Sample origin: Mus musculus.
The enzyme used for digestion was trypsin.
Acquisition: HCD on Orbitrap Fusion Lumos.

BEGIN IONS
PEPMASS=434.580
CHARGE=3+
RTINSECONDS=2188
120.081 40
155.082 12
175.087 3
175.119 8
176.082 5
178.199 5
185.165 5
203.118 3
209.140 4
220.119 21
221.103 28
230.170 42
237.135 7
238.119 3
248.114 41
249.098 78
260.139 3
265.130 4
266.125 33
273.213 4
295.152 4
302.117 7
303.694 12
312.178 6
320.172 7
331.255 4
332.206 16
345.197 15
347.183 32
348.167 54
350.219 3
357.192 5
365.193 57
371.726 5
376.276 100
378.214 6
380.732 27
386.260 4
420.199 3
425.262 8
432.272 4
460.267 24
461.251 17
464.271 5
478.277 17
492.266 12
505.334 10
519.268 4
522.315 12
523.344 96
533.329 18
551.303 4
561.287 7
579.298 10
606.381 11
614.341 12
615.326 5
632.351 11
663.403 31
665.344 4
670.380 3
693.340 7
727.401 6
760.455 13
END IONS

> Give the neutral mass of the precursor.
The calculation (m/z − 1.00728) × 3 returns 1300.718 Da.

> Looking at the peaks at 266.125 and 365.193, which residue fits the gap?
Here the gap is 99.068, a match for valine (V) with its residue mass of 99.068.

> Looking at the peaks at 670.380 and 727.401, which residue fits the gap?
The interval measures 57.021 and matches glycine (G), residue mass 57.021.

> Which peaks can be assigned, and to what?
120.081  F immonium
155.082  internal PG
209.140  internal HV-CO
230.170  tag ion
237.135  internal HV
248.114  b2-H2O
249.098  b2-NH3
266.125  b2
302.117  internal PGM[Oxidation]
347.183  b3-H2O
348.167  b3-NH3
350.219  internal HVI
365.193  b3
376.276  y1
460.267  b4-H2O
461.251  b4-NH3
478.277  b4
505.334  y2-H2O
523.344  y2
606.381  y3-CH4SO
614.341  b6-H2O
615.326  b6-NH3
632.351  b6
663.403  y4-CH4SO
670.380  y3
727.401  y4
760.455  y5-CH4SO

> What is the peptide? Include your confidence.
QHVIPGM[Oxidation]FK[TMT6plex], probability 99%